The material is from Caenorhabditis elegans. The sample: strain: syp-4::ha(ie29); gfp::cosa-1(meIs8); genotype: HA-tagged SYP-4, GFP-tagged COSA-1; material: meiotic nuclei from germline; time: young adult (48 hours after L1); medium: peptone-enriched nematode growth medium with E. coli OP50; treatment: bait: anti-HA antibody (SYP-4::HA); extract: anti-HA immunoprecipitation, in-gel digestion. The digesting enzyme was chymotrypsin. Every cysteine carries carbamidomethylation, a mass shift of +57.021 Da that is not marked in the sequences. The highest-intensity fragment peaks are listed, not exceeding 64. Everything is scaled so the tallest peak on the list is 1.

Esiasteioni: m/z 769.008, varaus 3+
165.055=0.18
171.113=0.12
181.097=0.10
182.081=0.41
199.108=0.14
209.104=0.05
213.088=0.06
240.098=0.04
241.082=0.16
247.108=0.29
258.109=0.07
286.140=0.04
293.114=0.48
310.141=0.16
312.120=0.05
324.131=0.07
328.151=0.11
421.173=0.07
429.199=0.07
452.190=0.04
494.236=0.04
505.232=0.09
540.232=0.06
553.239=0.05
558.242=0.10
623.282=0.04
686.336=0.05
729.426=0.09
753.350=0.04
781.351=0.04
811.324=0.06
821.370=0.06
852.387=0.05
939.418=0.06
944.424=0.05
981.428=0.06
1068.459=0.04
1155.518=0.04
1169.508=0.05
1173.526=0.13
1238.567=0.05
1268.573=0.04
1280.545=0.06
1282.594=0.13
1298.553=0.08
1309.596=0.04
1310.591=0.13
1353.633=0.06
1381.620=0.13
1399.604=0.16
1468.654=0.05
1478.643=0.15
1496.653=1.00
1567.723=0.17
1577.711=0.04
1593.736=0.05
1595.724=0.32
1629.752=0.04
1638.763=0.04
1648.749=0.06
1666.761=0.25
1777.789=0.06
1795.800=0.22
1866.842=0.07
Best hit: PTETEKEETGAHADVAEAQEY
Reliability: 0.99
Formula: C96H145N25O41
Monoisotopic mass: 2304.0030 Da
Share of listed intensity explained: 72%
Cleavages seen: 15 of 20
Protein match: Small ribosomal subunit protein uS2 (rps-0, P46769)
Position in protein: 212-232
Residues the ladder does not order: P1-T2, T9-A11, Q19-E20
Fragment assignments: 182.081 is y(1); 199.108 is b(2); 328.151 is b(3); 429.199 is b(4); 558.242 is b(5); 686.336 is b(6); 944.424 is b(8); 1173.526 is b(11); 1310.591 is b(12); 1381.620 is b(13); 1496.653 is b(14); 1595.724 is b(15); 1666.761 is b(16); 1795.800 is b(17); 1866.842 is b(18); 293.114 is y(2)-H2O; 421.173 is y(3)-H2O; 181.097 is b(2)-H2O; 310.141 is b(3)-H2O; 540.232 is b(5)-H2O; 1155.518 is b(11)-H2O; 1478.643 is b(14)-H2O; 1577.711 is b(15)-H2O; 1648.749 is b(16)-H2O; 1777.789 is b(17)-H2O; 171.113 is a(2); 1282.594 is a(12); 1353.633 is a(13); 1468.654 is a(14); 1567.723 is a(15); 1638.763 is a(16); 209.104 is internal AH; 240.098 is internal QE-H2O; 258.109 is internal QE; 286.140 is internal ADV; 324.131 is internal HAD